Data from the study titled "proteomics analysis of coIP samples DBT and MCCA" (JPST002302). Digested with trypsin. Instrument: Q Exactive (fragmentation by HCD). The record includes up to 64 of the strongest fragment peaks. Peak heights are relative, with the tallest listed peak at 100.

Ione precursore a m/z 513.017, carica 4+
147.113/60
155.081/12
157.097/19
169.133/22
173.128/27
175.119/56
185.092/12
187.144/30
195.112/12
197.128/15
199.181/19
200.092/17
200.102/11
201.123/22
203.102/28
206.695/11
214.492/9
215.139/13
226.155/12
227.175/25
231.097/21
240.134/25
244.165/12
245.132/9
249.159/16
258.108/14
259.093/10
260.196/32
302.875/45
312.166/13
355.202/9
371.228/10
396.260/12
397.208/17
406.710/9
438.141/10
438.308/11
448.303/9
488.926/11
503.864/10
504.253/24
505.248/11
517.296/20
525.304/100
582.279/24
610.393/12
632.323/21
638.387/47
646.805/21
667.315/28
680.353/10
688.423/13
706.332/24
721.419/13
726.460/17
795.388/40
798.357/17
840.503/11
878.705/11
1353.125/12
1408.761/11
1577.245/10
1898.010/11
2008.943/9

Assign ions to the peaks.
y1 (147.113) | b2 (226.155) | y2 (260.196) | y3-H2O (371.228) | b4 (396.260) | PVAE internal (397.208) | y4 (517.296) | b5 (525.304) | y9-H2O^2+ (582.279) | a6 (610.393) | y5 (632.323) | b6 (638.387) | y10-H2O^2+ (646.805) | y11^2+ (706.332) | b7-H2O (721.419) | y6 (795.388)

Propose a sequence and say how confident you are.
KPVAELTEEEKYDQELK (prob. 0.99)

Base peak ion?
The peak at m/z 525.304 comes from b5, that is, the first 5 residues (KPVAE), charge 1+.

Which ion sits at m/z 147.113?
At m/z 147.113: y1, corresponding to the last residue (K), charge 1+.

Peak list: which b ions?
b2, b4, b5 and b6.

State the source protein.
Small ribosomal subunit protein uS7m (Mrps7, Q80X85), residues 53 to 69.